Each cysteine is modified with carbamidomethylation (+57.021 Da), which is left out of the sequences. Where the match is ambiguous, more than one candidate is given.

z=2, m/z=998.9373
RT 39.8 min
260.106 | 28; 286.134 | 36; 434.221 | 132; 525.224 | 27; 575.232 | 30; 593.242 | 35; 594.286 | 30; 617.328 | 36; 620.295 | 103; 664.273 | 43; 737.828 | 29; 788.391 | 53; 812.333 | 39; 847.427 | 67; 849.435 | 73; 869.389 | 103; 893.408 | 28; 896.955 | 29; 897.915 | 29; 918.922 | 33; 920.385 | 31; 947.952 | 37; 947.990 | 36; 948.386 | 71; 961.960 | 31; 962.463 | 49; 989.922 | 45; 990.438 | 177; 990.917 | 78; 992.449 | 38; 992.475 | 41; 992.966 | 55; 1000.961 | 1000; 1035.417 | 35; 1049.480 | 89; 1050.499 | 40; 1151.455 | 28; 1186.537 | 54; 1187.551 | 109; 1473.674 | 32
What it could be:
  CVYTSAEHSDQVWCVR (confidence 99%)
PTMs: only the fixed ones
Formula: C84H125N25O28S2
Calculated monoisotopic mass: 1995.8567 Da
Precursor mass error: +1.7 ppm
Matched intensity: 36%
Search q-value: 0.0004
Neutral mass: 1995.860 Da
Peaks accounted for: {"b2+": 260.106, "y3+": 434.221, "b5-H2O+": 593.242, "y4+": 620.295, "b6-H2O+": 664.273, "y6+": 847.427, "y14++": 869.389, "y15++": 918.922, "b8+": 948.386, "y7+": 962.463, "parent-H2O++": 989.922, "parent-NH3++": 990.438, "b9+": 1035.417, "y8+": 1049.480, "y9+": 1186.537, "y12+": 1473.674}

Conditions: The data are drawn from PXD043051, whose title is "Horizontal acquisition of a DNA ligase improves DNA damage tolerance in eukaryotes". Sample species: Adineta vaga. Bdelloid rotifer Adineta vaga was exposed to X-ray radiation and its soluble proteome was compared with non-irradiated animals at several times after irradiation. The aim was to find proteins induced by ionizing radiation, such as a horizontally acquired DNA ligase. Protease used: trypsin. The mass spectrometer was timsTOF Pro.